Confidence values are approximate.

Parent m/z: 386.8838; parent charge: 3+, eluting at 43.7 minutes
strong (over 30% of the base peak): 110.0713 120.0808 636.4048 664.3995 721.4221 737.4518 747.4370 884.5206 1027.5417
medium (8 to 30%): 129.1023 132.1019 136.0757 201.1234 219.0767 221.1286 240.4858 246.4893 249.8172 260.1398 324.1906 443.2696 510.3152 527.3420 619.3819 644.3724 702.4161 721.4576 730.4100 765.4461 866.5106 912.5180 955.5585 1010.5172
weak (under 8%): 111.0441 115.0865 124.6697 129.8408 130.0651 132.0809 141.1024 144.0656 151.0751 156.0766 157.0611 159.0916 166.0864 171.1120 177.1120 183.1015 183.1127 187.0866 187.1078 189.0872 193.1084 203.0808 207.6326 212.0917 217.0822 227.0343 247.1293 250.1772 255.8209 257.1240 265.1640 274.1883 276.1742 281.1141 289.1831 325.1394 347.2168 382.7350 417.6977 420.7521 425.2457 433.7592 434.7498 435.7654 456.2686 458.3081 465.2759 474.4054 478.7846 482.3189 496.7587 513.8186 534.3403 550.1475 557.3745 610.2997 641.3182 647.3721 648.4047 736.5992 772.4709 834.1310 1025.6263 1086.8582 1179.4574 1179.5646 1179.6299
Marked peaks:
110.0713 imm H
120.0808 imm F
132.1019 y1
207.6326 b3^2
247.1293 y2
324.1906 b5-NH3^2
510.3152 b4-NH3
527.3420 b4
636.4048 a5
647.3721 b5-NH3
664.3995 b5
737.4518 a6
747.4370 b6-H2O
765.4461 b6
884.5206 a7
912.5180 b7
1010.5172 b8-NH3
1027.5417 b8
Hits:
1. RRTLHTFDL, confident, 99%
Intensity explained: 52%
Taxon: Homo sapiens
Residues whose order the peaks leave open: R1-T3

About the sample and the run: Sample organism: Homo sapiens. Recorded for this sample: material: lung tumor tissue; clinical group: non-small cell lung carcinoma; extract: MHC class I immunoprecipitation (W6/32), eluted peptides. Peptides analyzed as is, no protease digest. MS/MS acquired on orbitrap.